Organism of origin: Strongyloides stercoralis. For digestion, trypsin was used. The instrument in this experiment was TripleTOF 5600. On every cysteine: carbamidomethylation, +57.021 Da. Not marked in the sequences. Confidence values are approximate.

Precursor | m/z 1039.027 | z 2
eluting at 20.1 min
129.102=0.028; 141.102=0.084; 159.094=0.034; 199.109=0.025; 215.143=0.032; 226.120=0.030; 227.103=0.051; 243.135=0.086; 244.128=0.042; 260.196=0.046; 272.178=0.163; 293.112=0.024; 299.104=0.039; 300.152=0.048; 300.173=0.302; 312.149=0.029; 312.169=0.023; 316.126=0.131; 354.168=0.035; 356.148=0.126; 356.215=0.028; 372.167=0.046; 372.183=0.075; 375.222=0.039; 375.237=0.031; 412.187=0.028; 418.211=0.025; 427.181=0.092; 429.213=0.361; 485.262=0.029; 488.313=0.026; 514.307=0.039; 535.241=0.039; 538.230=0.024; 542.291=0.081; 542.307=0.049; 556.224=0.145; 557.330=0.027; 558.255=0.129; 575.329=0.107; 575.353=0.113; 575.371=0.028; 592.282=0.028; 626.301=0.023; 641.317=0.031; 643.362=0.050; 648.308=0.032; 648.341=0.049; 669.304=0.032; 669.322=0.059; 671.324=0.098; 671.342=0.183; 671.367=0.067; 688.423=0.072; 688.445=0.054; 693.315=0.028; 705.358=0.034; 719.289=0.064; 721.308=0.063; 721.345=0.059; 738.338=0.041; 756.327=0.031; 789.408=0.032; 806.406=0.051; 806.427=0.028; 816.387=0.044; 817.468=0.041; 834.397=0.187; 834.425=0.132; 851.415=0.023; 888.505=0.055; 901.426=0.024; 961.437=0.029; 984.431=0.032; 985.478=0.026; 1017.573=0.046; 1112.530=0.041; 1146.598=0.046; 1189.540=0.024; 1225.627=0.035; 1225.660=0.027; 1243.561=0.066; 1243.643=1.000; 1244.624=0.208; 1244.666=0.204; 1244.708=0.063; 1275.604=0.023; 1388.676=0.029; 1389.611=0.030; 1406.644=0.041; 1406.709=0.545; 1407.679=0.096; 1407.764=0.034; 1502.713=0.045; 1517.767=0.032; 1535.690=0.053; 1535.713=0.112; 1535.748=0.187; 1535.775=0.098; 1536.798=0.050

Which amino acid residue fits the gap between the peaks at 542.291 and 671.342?
That is a gap of 129.051, so it matches glutamate (E) (residue mass 129.043).

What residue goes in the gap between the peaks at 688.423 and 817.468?
gap=129.045; residue=glutamate (E); residue mass=129.043

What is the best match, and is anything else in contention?
IWELEYPEEAEISLDKL (confidence 99%)

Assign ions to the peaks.
159.094  imm(W)
199.109  int(PE-CO)
227.103  int(PE)
243.135  int(EL)
244.128  int(DK)
260.196  y2
272.178  a2
293.112  int(EY)
300.173  b2
356.148  int(PEE)
375.222  y3
427.181  int(PEEA)
429.213  b3
488.313  y4
535.241  int(ELEY)
542.291  b4
556.224  int(PEEAE)
557.330  y5-H2O
558.255  int(WELE)
575.329  y5
671.342  b5
688.423  y6
806.406  a6
816.387  b6-H2O
817.468  y7
834.397  b6
888.505  y8
1146.598  y10
1189.540  b9
1225.627  y11-H2O
1243.643  y11
1388.676  y12-H2O
1389.611  b11
1406.709  y12
1502.713  b12
1517.767  y13-H2O
1535.748  y13

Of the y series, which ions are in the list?
y2, y3, y4, y5, y6, y7, y8, y10, y11, y12 and y13.

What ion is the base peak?
You are looking at y11 at m/z 1243.643, which corresponds to the last 11 residues (PEEAEISLDKL), charge 1+.